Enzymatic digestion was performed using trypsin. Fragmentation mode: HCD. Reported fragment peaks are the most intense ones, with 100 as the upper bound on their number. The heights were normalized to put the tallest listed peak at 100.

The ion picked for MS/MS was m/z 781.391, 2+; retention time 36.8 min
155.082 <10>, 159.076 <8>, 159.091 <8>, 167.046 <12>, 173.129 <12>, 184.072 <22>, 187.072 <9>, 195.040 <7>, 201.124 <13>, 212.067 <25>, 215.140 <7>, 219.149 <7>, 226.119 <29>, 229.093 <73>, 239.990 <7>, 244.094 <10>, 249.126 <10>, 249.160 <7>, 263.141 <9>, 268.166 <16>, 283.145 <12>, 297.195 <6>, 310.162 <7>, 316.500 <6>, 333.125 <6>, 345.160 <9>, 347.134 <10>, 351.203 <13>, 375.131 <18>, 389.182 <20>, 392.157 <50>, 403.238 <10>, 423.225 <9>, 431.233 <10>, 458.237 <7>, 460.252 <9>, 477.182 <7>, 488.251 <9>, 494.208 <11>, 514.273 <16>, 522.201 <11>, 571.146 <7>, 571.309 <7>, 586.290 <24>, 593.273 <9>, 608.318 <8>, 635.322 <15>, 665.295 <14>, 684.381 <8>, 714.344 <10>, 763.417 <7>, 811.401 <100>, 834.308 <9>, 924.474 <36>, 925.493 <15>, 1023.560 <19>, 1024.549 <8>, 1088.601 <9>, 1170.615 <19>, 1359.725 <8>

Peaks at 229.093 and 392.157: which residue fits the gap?
The residue mass of tyrosine (Y) is 163.063, which matches the gap of 163.064.

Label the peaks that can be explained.
m/z 423.23: y3+
m/z 586.29: y4+
m/z 714.34: y5+
m/z 811.40: y6+
m/z 924.47: y7+
m/z 1023.56: y8+
m/z 1170.62: y9+
m/z 229.09: b2+
m/z 392.16: b3+
m/z 212.07: b2-NH3+
m/z 375.13: b3-NH3+
m/z 522.20: b4-NH3+
m/z 226.12: int(PQ)
m/z 389.18: int(PQY)
m/z 665.30: int(PQYFE)

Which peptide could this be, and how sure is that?
1. NNYFVLPQYFEK	confident, 99%